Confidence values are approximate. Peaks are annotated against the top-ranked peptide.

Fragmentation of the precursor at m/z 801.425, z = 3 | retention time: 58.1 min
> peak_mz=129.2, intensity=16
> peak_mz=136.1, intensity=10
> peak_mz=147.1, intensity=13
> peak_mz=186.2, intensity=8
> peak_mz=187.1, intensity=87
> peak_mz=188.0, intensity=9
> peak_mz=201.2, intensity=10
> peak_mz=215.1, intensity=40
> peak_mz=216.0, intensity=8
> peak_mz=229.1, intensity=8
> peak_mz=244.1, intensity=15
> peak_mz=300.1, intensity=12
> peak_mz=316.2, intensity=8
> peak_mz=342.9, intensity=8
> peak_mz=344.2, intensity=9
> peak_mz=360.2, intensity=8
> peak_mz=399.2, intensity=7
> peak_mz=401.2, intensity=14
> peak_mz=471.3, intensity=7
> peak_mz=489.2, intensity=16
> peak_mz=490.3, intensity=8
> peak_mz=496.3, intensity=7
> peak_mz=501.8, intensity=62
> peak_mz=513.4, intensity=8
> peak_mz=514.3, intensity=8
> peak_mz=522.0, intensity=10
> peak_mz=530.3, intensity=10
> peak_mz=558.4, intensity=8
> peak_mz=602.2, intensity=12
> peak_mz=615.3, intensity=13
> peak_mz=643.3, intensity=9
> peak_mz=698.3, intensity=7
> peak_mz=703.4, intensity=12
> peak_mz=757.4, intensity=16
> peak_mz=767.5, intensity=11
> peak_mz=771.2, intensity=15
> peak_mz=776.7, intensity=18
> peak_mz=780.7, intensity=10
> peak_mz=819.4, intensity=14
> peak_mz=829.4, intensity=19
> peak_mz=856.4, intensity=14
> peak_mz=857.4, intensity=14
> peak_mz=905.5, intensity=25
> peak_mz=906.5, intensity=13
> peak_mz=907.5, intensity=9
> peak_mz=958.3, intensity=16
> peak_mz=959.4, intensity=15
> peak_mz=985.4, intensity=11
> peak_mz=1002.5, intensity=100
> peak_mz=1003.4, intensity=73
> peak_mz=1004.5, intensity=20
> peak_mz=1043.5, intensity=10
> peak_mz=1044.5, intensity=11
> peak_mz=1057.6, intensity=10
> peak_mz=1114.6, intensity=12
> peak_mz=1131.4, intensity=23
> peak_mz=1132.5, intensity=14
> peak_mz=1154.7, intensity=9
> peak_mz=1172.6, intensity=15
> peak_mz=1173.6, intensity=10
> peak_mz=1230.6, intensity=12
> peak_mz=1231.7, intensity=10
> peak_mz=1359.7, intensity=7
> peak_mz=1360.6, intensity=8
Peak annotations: 147.1 = y1 | 201.2 = b2 | 244.1 = y2 | 316.2 = b3 | 501.8 = y10²⁺ | 985.4 = b10-H2O or y10-NH3 | 1002.5 = y10 | 1044.5 = y21²⁺ | 1131.4 = b11 | 1132.5 = b11 13C | 1172.6 = y12 | 1173.6 = y12 13C | 1230.6 = b12 | 1231.7 = b12 13C
Candidate: ISDEVGASFPQVVASIFLSPGGPK (prob. 80%)

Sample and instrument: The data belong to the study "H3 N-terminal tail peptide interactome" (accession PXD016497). The sample analysed here came from Xenopus laevis. The study asks why the histone variant H3.3, and in particular its serine 31, is required for Xenopus gastrulation. Biotinylated H3.3 N-terminal tail peptides (wild type, S31A, phospho-mimic S31D) were used as baits in pull-downs from interphase or mitotic Xenopus egg extracts to identify proteins attracted or repelled by the S31 change. Sample details: material: egg extract; extract: biotinylated H3.3 N-terminal tail peptide pull-down, streptavidin beads. Digestion was done with trypsin. Data were collected with HCD fragmentation on Orbitrap Fusion. Fragments were measured at unit resolution, so match them within 0.5 m/z.